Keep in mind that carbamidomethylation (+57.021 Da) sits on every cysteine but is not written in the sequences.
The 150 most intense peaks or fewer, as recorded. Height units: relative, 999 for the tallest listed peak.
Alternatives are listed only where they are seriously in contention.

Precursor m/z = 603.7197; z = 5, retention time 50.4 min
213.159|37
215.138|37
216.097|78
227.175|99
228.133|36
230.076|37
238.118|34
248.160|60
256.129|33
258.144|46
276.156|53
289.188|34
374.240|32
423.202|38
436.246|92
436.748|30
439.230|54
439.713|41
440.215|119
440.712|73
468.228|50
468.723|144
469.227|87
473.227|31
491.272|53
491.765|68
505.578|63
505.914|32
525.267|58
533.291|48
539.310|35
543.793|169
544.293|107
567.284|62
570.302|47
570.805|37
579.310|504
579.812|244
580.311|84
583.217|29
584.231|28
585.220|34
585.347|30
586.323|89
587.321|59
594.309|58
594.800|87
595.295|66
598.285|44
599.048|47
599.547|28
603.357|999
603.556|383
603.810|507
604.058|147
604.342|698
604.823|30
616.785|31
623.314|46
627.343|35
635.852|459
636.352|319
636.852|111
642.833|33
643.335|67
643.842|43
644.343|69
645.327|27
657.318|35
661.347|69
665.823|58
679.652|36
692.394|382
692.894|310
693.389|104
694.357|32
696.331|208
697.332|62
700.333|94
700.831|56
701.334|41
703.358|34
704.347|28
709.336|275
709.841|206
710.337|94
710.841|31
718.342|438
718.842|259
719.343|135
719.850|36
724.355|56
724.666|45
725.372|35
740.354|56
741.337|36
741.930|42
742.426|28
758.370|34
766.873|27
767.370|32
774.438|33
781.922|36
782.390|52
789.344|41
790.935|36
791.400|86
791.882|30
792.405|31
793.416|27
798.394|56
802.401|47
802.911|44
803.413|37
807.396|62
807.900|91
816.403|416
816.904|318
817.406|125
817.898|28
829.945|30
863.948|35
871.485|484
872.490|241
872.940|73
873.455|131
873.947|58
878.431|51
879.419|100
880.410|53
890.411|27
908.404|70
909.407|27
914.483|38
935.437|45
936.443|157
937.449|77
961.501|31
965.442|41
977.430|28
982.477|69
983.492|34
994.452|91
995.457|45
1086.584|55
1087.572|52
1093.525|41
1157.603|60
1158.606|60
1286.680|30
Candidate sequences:
1) TTVHQEPDGKPASSPVILASQPIQKEEK: 99%
Modifications: none
Elemental formula: C131H216N36O45
Calculated mass: 3013.5720 Da
Intensity explained: 54%
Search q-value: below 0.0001
Annotation: 276.156 y2; 533.291 y4; 661.347 y5; 774.438 y6; 871.485 y7; 436.246 y7++; 1086.584 y9; 543.793 y9++; 1157.603 y10; 579.310 y10++; 635.852 y11++; 692.394 y12++; 741.930 y13++; 439.230 b4; 567.284 b5; 696.331 b6; 908.404 b8; 965.442 b9; 1093.525 b10; 718.342 b14++; 766.873 b15++; 816.403 b16++; 872.940 b17++; 258.144 y2-H2O; 643.335 y5-H2O; 491.272 y8-H2O++; 491.765 y8-NH3++; 570.302 y10-H2O++; 627.343 y11-NH3++; 890.411 b8-H2O; 665.823 b13-H2O++; 709.336 b14-H2O++; 807.396 b16-H2O++; 807.900 b16-NH3++; 863.948 b17-H2O++; 880.410 a8; 213.159 internal VI; 216.097 internal SQ; 227.175 internal IL; 238.118 internal PAS-H2O; 256.129 internal PAS; 440.215 internal PASSP; 436.748 y7++ iso1; 544.293 y9++ iso1; 570.805 y10-H2O++ iso1; 579.812 y10++ iso1; 580.311 y10++ iso2; 636.352 y11++ iso1; 636.852 y11++ iso2; 692.894 y12++ iso1; 697.332 b6 iso1; 709.841 b14-H2O++ iso1; 710.337 b14-H2O++ iso2; 710.841 b14-H2O++ iso3; 718.842 b14++ iso1; 719.343 b14++ iso2; 719.850 b14++ iso3; 742.426 y13++ iso1; 767.370 b15++ iso1; 816.904 b16++ iso1; 817.406 b16++ iso2; 872.490 y7 iso1; 909.407 b8 iso1; 1158.606 y10 iso1

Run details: The specimen is from Cricetulus griseus. The sample: strain: CHO-K1 (monoclonal antibody producing); material: cells; medium: SFM-II; treatment: temperature shift to 31 °C. Proteolytic enzyme: trypsin. How were the spectra acquired? On Orbitrap Eclipse, using HCD.